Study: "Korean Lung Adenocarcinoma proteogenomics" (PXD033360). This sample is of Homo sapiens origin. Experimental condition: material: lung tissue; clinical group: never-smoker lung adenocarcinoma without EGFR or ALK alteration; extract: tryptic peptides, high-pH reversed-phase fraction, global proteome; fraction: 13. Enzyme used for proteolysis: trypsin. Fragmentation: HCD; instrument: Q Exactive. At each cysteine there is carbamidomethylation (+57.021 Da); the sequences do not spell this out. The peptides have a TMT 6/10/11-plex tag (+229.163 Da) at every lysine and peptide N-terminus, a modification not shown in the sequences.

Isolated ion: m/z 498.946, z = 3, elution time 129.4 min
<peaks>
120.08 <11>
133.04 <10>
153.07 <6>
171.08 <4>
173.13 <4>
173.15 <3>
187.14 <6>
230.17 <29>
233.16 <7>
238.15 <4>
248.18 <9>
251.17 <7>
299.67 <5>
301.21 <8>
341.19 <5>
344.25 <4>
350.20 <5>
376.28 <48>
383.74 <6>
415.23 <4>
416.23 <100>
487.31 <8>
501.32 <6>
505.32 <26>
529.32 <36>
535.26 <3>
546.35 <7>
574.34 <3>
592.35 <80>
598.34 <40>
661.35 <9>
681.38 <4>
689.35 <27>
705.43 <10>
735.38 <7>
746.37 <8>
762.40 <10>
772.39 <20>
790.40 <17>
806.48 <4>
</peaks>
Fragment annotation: 133.04 -> immonium C(cam), 230.17 -> whole tag, 301.21 -> b(1), 376.28 -> y(1), 416.23 -> b(2), 487.31 -> y(2)-H2O, 501.32 -> a(3), 505.32 -> y(2), 529.32 -> b(3), 574.34 -> y(3)-H2O, 592.35 -> y(3), 661.35 -> a(4), 689.35 -> b(4), 705.43 -> y(4), 762.40 -> a(5), 772.39 -> b(5)-H2O, 790.40 -> b(5), 806.48 -> y(5)
Leading candidate: ADICTLSEK
Probability: 99%
Elemental formula: C58[13C]8H113N13[15N]2O21S; Calculated mass: 1493.8165 Da; Intensity explained: 74%; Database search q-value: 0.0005; Protein: Albumin (ALB, P02768); Measured neutral mass: 1493.816 Da; Termini: one end was not made by the enzyme; Stretches of unproven order: none